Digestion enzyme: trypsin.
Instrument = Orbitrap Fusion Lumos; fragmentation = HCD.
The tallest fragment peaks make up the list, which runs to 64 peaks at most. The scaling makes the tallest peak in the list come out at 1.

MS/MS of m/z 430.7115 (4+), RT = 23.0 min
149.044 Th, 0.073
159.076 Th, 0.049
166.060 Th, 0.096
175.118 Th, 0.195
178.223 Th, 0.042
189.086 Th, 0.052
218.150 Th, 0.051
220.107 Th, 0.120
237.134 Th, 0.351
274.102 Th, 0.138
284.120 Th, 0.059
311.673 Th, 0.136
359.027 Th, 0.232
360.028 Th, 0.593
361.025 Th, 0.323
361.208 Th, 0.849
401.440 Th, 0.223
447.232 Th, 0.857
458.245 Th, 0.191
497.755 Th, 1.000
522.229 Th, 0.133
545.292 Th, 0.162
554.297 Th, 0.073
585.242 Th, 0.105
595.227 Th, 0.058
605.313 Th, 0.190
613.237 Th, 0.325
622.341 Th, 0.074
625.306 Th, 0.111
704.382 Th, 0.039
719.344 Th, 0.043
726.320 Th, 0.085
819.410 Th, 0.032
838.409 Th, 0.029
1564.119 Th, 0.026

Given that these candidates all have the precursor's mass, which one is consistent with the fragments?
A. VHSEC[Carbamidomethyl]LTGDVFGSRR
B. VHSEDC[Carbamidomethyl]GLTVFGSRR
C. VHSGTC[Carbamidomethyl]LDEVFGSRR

Answer: A
Count of matched b and y ions: 10 for A, 5 for B and 5 for C.

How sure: very high, 99%
Peaks accounted for: y1 (175.12), y5 (622.34), y5^2 (311.67), y6^2 (361.21), y8^2 (447.23), y9^2 (497.76), y10^2 (554.30), b2 (237.13), b5 (613.24), b6 (726.32), y4-17 (458.25), y5-17 (605.31), y6-17 (704.38), y7-17 (819.41), y10-18^2 (545.29), y11-18^2 (625.31), b5-18 (595.23), a5 (585.24), TG internal (159.08), TGD internal (274.10)